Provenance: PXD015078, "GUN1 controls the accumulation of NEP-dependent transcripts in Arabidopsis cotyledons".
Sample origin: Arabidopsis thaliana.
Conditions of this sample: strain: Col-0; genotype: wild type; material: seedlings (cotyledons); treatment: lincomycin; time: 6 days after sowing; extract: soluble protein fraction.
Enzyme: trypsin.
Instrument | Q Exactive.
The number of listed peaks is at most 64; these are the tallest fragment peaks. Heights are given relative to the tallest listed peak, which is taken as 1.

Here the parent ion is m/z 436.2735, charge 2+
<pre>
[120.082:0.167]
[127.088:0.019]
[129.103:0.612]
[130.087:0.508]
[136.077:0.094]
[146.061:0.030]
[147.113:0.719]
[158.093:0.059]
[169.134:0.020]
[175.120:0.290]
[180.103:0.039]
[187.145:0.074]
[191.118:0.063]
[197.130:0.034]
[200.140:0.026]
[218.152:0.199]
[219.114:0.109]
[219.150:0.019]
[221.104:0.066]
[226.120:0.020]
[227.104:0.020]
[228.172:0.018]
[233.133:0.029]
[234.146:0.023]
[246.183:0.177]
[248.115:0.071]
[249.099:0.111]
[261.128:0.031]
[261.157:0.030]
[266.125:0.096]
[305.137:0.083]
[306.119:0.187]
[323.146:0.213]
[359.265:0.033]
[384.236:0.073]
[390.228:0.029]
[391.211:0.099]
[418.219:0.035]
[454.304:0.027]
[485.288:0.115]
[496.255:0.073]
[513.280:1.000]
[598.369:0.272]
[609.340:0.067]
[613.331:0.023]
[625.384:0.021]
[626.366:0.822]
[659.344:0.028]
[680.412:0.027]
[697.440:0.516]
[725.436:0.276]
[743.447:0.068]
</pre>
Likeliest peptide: INREIVK - possible
Measured neutral mass: 870.532 Da
Annotated peaks:
- b4, 513.280
- b5, 626.366
- y1, 147.113
- y1-H2O, 129.103
- a6, 697.440
- y1-NH3, 130.087
- b6, 725.436
- a5, 598.369
- y2, 246.183
- a4, 485.288
- b4-NH3, 496.255
- b3, 384.236
- b5-NH3, 609.340
- y3, 359.265
- a2, 200.140
- y2-H2O, 228.172